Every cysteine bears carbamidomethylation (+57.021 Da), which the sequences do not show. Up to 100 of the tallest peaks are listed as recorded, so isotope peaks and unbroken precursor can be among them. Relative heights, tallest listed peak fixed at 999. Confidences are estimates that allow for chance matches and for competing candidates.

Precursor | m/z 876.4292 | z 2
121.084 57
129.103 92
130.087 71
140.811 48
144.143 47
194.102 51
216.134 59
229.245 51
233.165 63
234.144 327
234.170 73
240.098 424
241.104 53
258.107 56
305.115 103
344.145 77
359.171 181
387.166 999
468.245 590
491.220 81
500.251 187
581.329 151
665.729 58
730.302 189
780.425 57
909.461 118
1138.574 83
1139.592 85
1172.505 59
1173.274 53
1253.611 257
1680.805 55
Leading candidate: [Gln->pyro-Glu]-QQFLDDLEQALYASK
Conf.: 0.99
Competing matches: none in contention
Mods: cyclisation to pyroglutamate on the N-terminus; Mass error: +1.4 ppm; Intensity explained: 75%; Neutral mass: 1750.844 Da; Order not fixed by the main ion series: Q1-Q2, Q9-A10, Y12-A13, S14-K15
Peak assignments:
ion	m/z
y1-H2O+	129.103
y1-NH3+	130.087
y2-H2O+	216.134
y2+	234.144
b2+	240.098
b2+ iso1	241.104
int EQ	258.107
int LDD	344.145
a3+	359.171
b3+	387.166
y4+	468.245
b4+	500.251
y5+	581.329
b6+	730.302
y7+	780.425
y8+	909.461

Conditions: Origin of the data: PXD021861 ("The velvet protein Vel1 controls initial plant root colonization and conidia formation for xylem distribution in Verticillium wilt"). The biological material was derived from Verticillium dahliae JR2. Conditions of this sample: strain: JR2; material: mycelium; medium: potato dextrose medium; time: 72 h growth; extract: GFP-Trap affinity pull-down. Enzyme used for proteolysis: trypsin. Instrument used: Q Exactive HF. Note that fragments of known charge are reported as if singly charged.